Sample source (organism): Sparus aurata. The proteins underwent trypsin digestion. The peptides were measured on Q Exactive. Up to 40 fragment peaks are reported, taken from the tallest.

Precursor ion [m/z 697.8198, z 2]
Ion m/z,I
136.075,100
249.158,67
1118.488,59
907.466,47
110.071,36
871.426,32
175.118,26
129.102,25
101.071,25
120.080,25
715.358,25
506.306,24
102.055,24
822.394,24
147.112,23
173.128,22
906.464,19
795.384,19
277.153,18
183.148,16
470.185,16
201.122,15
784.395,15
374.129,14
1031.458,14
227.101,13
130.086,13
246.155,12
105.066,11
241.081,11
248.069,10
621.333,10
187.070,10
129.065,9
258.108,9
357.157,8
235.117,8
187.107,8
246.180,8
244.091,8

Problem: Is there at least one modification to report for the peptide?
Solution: Yes, the peptide carries carbamidomethylation on C4.

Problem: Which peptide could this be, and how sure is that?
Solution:
* LYSC[+57.0215]SYDFIAR: fairly confident, 90%

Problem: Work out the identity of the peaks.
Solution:
F immonium 120.080
Y immonium 136.075
y1 175.118
y2 246.155
internal SC[+57.0215] 248.069
a2 249.158
b2 277.153
y4 506.306
y5 621.333
y6 784.395
y7 871.426
y8 1031.458
y9 1118.488

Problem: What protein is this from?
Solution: Epidermal growth factor receptor kinase substrate 8-like protein 1 (LOC115571062, A0A671W3Y2), residues 454 to 464.

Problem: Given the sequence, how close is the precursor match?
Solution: Theoretical m/z = 697.8241, thus error = -6.2 ppm.